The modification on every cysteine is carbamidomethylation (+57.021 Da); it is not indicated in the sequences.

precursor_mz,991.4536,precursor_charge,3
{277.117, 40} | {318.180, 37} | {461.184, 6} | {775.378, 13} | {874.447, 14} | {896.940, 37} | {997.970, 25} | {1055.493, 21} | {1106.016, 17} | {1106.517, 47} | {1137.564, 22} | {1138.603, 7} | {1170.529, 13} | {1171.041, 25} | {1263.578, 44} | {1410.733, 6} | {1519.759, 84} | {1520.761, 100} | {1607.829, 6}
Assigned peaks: 775.378 y_7 | 874.447 y_8 +V | 896.940 y_16^2 | 997.970 y_18^2 +SD | 1055.493 y_19^2 +D | 1106.016 y_20^2 +T | 1170.529 y_21^2 +E | 1263.578 y_23^2 +GE | 318.180 b_3 +GLF
Proposed peptide: GLFEGEETDSDGPVEFEFLVADRDGNK (90%)
PTMs: none
Calculated monoisotopic mass: 2971.3359 Da
Error: +1.0 ppm
Source protein: Alpha-2-macroglobulin (yfhM, Q88QC4)
Protein positions: 613-639
Precursor neutral mass: 2971.339 Da
Order taken from the database: G1-F3, G5-E6, S10-D11, G12-L19, A21-K27

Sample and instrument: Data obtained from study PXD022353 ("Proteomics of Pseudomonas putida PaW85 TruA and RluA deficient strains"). This sample is of Pseudomonas putida KT2440 origin. Proteolytic enzyme: trypsin. The mass spectrometer was LTQ Orbitrap XL.